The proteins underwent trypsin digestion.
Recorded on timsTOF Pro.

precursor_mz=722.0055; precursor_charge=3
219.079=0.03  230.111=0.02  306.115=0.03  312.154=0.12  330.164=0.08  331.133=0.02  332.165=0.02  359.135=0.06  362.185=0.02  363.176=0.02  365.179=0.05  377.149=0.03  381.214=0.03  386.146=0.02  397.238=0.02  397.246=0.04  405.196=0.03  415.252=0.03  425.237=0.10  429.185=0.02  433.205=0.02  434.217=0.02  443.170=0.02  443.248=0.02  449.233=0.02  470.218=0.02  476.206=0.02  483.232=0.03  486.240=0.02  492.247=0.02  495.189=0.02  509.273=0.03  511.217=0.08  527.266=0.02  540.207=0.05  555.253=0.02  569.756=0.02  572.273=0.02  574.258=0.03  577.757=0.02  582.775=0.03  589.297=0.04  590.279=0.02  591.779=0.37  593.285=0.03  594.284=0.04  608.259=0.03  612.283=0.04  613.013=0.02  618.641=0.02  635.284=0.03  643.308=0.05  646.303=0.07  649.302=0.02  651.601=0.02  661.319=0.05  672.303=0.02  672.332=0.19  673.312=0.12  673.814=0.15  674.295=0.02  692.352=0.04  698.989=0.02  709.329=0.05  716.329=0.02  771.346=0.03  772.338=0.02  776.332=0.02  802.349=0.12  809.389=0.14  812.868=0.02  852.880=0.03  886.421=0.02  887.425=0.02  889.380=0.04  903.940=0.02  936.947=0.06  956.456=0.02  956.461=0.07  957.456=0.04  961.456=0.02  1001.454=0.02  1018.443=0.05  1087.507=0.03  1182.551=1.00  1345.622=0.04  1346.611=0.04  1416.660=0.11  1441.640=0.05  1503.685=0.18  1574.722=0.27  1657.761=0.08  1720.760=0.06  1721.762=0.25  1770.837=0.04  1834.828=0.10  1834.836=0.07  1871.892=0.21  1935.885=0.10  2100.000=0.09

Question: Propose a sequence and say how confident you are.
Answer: DITLM(ox)ASAYPEFHYQSFK
Posterior probability: 99%
Close rivals: none close

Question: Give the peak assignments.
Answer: 381.214 [y3]; 509.273 [y4]; 672.332 [y5]; 809.389 [y6]; 405.196 [y6++]; 956.461 [y7]; 1182.551 [y9]; 591.779 [y9++]; 1345.622 [y10]; 673.312 [y10++]; 1416.660 [y11]; 1503.685 [y12]; 1574.722 [y13]; 1721.762 [y14]; 1834.836 [y15]; 612.283 [y15+++]; 1935.885 [y16]; 330.164 [b3]; 443.248 [b4]; 590.279 [b5]; 661.319 [b6]; 492.247 [y4-NH3]; 470.218 [y7-NH3++]; 582.775 [y9-H2O++]; 1657.761 [y14-CH4SO]; 1770.837 [y15-CH4SO]; 1871.892 [y16-CH4SO]; 312.154 [b3-H2O]; 425.237 [b4-H2O]; 572.273 [b5-H2O]; 643.308 [b6-H2O]; 415.252 [a4]; 716.329 [precursor-NH3+++]; 219.079 [internal-M(ox)A]; 230.111 [internal-ASA]; 332.165 [internal-LM(ox)A]; 377.149 [internal-M(ox)ASA]; 429.185 [internal-HYQ]; 674.295 [internal-PEFHY]; 802.349 [internal-PEFHYQ]; 673.814 [y10++ 13C]; 957.456 [y7 13C]